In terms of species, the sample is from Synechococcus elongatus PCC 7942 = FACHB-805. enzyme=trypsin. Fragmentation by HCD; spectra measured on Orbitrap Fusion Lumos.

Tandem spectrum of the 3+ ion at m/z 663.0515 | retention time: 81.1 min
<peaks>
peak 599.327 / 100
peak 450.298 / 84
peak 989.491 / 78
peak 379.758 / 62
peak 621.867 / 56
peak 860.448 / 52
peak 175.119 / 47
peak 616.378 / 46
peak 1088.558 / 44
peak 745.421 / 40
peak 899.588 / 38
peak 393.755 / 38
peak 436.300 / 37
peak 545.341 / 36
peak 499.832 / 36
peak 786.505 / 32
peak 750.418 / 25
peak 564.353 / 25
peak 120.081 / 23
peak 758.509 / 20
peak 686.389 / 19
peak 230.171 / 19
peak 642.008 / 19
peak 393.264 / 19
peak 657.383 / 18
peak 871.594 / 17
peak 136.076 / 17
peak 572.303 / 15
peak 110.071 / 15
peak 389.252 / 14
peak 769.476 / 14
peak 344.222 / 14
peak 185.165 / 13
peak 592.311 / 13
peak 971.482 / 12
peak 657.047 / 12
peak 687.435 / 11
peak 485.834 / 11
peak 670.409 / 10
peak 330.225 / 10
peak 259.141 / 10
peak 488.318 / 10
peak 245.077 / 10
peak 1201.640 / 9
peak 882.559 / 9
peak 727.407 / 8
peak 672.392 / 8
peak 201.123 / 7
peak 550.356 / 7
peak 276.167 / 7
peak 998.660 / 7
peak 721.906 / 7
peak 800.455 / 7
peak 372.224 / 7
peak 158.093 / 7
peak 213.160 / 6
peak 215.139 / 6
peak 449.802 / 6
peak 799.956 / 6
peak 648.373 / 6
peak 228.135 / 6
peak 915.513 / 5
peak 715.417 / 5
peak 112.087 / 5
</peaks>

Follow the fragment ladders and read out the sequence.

The neutral mass calculated from the precursor m/z 663.0515 and charge 3+ is 1986.133 Da.

y series from the C-terminal end, starting value H2O + H+ (19.018):
y1 175.119: +156.101 = R
y2 276.167: +101.048 = T
y3 389.252: +113.085 = L/I
y4 488.318: +99.066 = V
y5 545.341: +57.023 = G
y6 616.378: +71.037 = A
y7 745.421: +129.043 = E
y8 860.448: +115.027 = D
y9 989.491: +129.043 = E
y10 1088.558: +99.067 = V
y11 1201.640: +113.082 = L/I
What remains between the final y ion and the whole peptide (MH+)? 785.50 = an open gap

Take a proton (1.007) as the start and read the b series from the N-terminus:
b ion 687.435: +686.428 = an open gap
b ion 786.505: +99.070 = V
b ion 899.588: +113.083 = L/I
b ion 998.660: +99.072 = V

Partial sequence: <686.428>VLVEDEAGVLTR. Read L as L or I.

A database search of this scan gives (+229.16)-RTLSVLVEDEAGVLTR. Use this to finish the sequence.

686.428 = (+229.16)-RTLS (calculated 686.428)
Its calculated mass is 1986.131 Da, and the precursor gives 1986.133.

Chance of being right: 99%
Peak assignments:
b6++ 450.298
y9 989.491
b9++ 621.867
y8 860.448
y1 175.119
y6 616.378
y10 1088.558
y7 745.421
b6 899.588
b5++ 393.755
y5 545.341
b7++ 499.832
b5 786.505
b12++ 750.418
b8++ 564.353
a5 758.509
b10++ 686.389
tag ion 230.171
precursor-H2O+++ 13C 657.383
a6 871.594
y3 389.252
b5-NH3 769.476
b4++ 344.222
internal VL-CO 185.165
y9-H2O 971.482
precursor-H2O+++ 657.047
b4 687.435
b4-NH3 670.409
y2-NH3 259.141
y4 488.318
internal ED 245.077
y11 1201.640
b6-NH3 882.559
y7-H2O 727.407
internal LS 201.123
y2 276.167
b7 998.660
b11++ 721.906
b13++ 13C 800.455
y3-NH3 372.224
y1-NH3 158.093
internal VL 213.160
internal TL 215.139
b13++ 799.956
internal AGV 228.135
imm(R-NH3) 112.087